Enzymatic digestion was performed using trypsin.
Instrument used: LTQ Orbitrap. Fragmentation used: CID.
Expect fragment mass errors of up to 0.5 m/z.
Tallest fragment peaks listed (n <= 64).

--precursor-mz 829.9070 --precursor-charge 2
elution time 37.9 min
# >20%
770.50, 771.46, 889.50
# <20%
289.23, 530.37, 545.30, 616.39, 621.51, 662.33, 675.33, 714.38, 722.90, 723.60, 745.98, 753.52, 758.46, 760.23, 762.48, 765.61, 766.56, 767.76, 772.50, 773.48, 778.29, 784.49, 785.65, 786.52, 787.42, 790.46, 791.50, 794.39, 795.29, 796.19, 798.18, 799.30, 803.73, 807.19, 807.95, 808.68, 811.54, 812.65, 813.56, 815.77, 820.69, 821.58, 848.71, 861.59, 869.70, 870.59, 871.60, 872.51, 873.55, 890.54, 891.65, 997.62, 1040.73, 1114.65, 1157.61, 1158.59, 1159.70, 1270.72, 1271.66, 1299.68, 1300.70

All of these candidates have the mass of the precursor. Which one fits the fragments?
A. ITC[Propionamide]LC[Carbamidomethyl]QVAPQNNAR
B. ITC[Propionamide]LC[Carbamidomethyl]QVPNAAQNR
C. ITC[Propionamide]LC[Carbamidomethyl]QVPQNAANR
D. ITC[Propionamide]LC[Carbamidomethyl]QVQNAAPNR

ITC[Propionamide]LC[Carbamidomethyl]QVPQNAANR, candidate C. Count of matched b and y ions: 11 for A, 11 for B, 14 for C and 11 for D.

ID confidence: 90%
Fragment assignments: 289.23: y2; 545.30: y5; 770.50: y7; 869.70: y8; 997.62: y9; 1157.61: y10; 1270.72: y11; 722.90: y12++; 662.33: b5; 790.46: b6; 889.50: b7; 1114.65: b9; 1299.68: b11; 753.52: y7-NH3; 871.60: b7-H2O; 872.51: b7-NH3; 762.48: a6; 1271.66: a11; 820.69: precursor-H2O++; 771.46: y7 iso1; 791.50: b6 iso1; 870.59: y8 iso1; 873.55: b7-NH3 iso1; 890.54: b7 iso1; 1158.59: y10 iso1; 1300.70: b11 iso1